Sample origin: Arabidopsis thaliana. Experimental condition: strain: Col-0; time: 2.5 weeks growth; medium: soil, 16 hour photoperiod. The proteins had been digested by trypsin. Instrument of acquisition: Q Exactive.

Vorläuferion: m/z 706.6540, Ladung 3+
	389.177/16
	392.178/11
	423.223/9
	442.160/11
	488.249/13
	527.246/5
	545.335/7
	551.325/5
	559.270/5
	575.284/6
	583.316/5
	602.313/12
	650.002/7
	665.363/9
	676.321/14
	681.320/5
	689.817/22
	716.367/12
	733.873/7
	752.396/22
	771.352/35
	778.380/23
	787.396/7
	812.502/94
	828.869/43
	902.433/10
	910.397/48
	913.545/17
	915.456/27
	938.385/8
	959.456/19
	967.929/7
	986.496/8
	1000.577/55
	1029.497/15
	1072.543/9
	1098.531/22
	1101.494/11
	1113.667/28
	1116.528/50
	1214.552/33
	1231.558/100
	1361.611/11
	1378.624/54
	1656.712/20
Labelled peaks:
m/z 423.22: y3 +FEK
m/z 551.33: y4 +K
m/z 665.36: y5 +N
m/z 752.40: y6 +S
m/z 915.46: y7 +Y
m/z 1029.50: y8 +N
m/z 1116.53: y9 +S
m/z 1231.56: y10 +D
m/z 1378.62: y11 +F
m/z 689.82: y11^2
m/z 771.35: y12^2 +Y
m/z 1656.71: y13 +D
m/z 828.87: y13^2
m/z 910.40: y14^2 +Y
m/z 1098.53: y9-H2O
m/z 1214.55: y10-NH3
m/z 1361.61: y11-NH3
m/z 392.18: int IYD
m/z 442.16: int YDY
Best candidate: NAIYDYFDSNYSNKFEK
Conf.: 99%
Next best: nothing close
Modified residues: none
Monoisotopic mass: 2116.9378 Da
Explained intensity: 57%
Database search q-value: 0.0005
Neutral mass: 2116.940 Da